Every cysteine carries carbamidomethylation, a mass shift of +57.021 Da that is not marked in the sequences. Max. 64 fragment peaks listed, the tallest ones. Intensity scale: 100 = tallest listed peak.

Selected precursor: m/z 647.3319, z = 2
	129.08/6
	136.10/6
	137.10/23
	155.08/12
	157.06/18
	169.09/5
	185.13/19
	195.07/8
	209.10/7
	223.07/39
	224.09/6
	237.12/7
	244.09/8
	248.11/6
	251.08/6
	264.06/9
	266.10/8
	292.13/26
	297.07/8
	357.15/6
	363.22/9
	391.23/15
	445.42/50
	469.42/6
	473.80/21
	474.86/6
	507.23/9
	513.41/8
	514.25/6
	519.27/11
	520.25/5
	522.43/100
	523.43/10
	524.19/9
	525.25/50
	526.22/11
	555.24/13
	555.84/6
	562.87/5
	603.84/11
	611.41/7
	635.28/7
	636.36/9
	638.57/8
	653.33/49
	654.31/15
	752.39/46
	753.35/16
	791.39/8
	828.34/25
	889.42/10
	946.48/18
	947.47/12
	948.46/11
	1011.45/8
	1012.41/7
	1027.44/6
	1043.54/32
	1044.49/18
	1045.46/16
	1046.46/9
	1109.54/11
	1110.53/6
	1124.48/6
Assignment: SYPGHVQPATAR(+10.01)
Posterior probability: 99%
Mods: a heavy SILAC label on R12 | Molecular formula: C50[13C]6H86N14[15N]4O17 | Theoretical neutral mass: 1292.6501 Da | Error: -0.7 ppm | Bond coverage: 9 of 11 | Source protein: Protein Hook homolog 3 (HOOK3, Q86VS8) | Residues: 707-718 | Measured neutral mass: 1292.649 Da
Labelled peaks: imm. Y = 136.10 | y1 = 185.13 | a2 = 223.07 | b2 = 251.08 | y3 = 357.15 | y8^2 = 445.42 | y9^2 = 473.80 | y5-H2O = 507.23 | y10-H2O^2 = 513.41 | y10^2 = 522.43 | y5 = 525.25 | y5+i = 526.22 | b11^2 = 555.24 | y11^2 = 603.84 | y6-H2O = 635.28 | y6-NH3 = 636.36 | parent-H2O^2 = 638.57 | y6 = 653.33 | y6+i = 654.31 | y7 = 752.39 | y7+i = 753.35 | y8 = 889.42 | y9 = 946.48 | y9+i = 947.47 | y10 = 1043.54 | y10+i = 1044.49 | b11 = 1109.54 | b11+i = 1110.53

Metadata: Species sampled: Homo sapiens. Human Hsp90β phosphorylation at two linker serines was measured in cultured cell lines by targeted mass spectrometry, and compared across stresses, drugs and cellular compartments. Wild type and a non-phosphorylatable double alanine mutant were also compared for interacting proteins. The instrument was Orbitrap Fusion. Low-resolution MS/MS; allow 0.5 m/z on fragment masses.